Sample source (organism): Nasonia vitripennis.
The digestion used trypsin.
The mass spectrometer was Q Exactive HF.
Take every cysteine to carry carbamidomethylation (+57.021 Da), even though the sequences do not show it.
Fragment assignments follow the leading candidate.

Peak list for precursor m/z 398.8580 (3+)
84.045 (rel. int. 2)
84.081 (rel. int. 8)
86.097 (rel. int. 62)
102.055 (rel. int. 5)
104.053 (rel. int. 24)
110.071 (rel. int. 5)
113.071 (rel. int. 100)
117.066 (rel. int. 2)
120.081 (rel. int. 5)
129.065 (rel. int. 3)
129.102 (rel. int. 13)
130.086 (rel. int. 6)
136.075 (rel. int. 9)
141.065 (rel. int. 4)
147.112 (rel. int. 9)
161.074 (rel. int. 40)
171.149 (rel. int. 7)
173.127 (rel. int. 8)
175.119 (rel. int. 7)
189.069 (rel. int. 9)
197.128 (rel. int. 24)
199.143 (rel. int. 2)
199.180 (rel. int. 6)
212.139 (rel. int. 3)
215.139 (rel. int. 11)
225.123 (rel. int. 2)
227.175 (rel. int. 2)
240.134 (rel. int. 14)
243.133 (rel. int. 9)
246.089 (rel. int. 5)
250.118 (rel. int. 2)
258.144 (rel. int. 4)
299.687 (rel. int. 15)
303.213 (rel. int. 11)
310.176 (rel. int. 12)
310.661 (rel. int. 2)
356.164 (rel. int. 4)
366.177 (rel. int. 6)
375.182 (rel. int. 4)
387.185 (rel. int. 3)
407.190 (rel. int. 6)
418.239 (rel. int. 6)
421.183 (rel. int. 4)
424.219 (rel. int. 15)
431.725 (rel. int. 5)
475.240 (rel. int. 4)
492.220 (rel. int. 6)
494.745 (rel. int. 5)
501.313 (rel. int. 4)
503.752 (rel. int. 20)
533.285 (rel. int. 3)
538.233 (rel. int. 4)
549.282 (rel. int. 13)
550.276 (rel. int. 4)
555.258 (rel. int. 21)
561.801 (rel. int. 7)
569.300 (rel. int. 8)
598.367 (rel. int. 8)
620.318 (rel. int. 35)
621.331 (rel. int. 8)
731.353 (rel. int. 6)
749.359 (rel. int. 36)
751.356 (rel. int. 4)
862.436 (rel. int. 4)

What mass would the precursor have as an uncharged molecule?
Evaluating 3 × (m/z − 1.00728) gives 1193.552 Da.

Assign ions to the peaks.
y1 +K 147.112, y2 +R 303.213, y3 +D 418.239, y4 +M 549.282, y5 +A 620.318, y5++ 310.661, y6 +E 749.359, y6++ 375.182, y7 +I 862.436, y7++ 431.725, y8++ +S 475.240, y9++ +G 503.752, b2 +GM 189.069, b3 +G 246.089, y1-H2O 129.102, y1-NH3 130.086, y6-H2O 731.353, y6-H2O++ 366.177, y9-H2O++ 494.745, a2 161.074, int(IE-CO) 215.139, int(IE-H2O) 225.123, int(GSI-H2O) 240.134, int(IE) 243.133, int(GSI) 258.144, int(GSIE) 387.185, Imm-E-H2O 84.045, Imm-K-NH3 84.081, Imm-L/I 86.097, Imm-E 102.055, Imm-M 104.053

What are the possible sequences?
#1 GMGSIEAMDRK | 0.99

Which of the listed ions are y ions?
y1, y2, y3, y4, y5, y6, y7, y8 and y9.

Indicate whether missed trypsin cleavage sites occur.
missed=1; after R10.

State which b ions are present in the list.
b2 and b3.